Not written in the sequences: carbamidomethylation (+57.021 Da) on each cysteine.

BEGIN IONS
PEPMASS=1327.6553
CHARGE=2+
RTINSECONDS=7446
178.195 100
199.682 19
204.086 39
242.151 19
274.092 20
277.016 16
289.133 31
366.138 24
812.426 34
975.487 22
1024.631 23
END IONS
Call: LQCKPFSWYLENIYPDSQIPR, probability 0.60
Neutral mass: 2653.296 Da
Annotated peaks: [(242.151, "b2"), (812.426, "y7"), (975.487, "y8")]

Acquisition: The sample is from Homo sapiens. Sample details: material: retinal pigment epithelium, organelle-enriched fraction; clinical group: early AMD (Minnesota Grading System stage 2). Enzymatic digestion was performed using trypsin. Spectra from Orbitrap Fusion Lumos.